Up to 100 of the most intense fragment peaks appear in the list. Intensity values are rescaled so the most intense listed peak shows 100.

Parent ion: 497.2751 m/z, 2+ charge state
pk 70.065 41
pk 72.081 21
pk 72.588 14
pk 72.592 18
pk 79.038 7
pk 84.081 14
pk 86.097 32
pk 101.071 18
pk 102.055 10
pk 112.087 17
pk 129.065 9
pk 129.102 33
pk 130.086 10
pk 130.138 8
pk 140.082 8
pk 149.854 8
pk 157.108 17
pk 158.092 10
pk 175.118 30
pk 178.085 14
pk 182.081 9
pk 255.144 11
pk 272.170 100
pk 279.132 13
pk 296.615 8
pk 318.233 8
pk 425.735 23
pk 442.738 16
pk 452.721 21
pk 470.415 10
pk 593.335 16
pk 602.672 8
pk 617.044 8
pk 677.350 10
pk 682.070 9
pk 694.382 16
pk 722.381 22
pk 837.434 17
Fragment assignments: y1 +R = 175.118; y2 +P = 272.170; y7 = 837.434; b5 = 593.335; b6 +E = 722.381; y1-H2O = 157.108; y1-NH3 = 158.092; y2-NH3 = 255.144; a6 = 694.382; imm P = 70.065; imm L/I = 86.097; imm E = 102.055; imm R-NH3 = 112.087
Peptide: RPIPEEPR (secure, 99%)
Mods: none | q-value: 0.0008 | Protein's organism: Nitrospira moscoviensis | Measured neutral mass: 992.536 Da

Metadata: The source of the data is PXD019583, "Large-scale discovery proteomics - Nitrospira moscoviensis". Derived from Nitrospira moscoviensis. Conditions of this sample: run type: fraction series; strain: M-1; genome: NZ_CP011801.1; material: cells; medium: NOB mineral salts medium with nitrite; setting: membrane bioreactor, steady state; extract: soluble protein fraction, high pH reversed-phase fractionated; fraction: high pH fraction 1. The proteins were cleaved with trypsin. Data acquired on Q Exactive.